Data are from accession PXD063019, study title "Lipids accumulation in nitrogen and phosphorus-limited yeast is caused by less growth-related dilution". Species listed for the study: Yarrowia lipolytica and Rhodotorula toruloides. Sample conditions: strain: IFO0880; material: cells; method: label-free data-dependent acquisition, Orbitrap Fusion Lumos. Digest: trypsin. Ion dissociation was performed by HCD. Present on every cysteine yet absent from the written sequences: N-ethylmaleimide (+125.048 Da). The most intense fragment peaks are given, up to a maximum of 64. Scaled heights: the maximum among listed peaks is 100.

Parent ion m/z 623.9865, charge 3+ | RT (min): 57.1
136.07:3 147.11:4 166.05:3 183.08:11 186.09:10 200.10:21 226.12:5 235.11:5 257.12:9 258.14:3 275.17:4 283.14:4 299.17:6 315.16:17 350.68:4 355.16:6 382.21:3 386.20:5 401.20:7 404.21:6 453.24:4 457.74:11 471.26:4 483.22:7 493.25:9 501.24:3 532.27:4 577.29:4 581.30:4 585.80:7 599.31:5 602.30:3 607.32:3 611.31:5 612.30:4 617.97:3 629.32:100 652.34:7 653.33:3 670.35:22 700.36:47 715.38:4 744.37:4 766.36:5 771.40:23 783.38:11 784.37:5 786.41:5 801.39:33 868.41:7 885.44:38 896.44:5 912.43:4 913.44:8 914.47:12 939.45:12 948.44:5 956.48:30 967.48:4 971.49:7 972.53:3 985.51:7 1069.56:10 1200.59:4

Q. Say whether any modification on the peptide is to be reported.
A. Negative.

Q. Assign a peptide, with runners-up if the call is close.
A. AQGGLTAAMLANAAPQEQK (99%)

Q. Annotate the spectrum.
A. y1 147.11 | b2-NH3 183.08 | int QG 186.09 | b2 200.10 | int PQ 226.12 | b3 257.12 | y2-NH3 258.14 | y2 275.17 | int LAN 299.17 | y5^2 315.16 | y6^2 350.68 | int PQE 355.16 | y7^2 386.20 | y3 404.21 | int PQEQ 483.22 | y4 532.27 | b7-H2O 581.30 | b7 599.31 | y5-H2O 611.31 | y5-NH3 612.30 | y5 629.32 | b8-H2O 652.34 | b8 670.35 | y6 700.36 | y7 771.40 | b9-H2O 783.38 | b9-NH3 784.37 | b9 801.39 | y8-NH3 868.41 | y8 885.44 | b10 914.47 | y9-NH3 939.45 | y9 956.48 | b11 985.51 | y10 1069.56

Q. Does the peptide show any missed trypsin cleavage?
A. It has none.

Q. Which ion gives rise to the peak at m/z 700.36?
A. The peak at m/z 700.36 is the ion y6, which here means the last 6 residues (APQEQK), charge 1+.

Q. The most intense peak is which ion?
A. m/z 629.32: y5, the last 5 residues (PQEQK), charge 1+.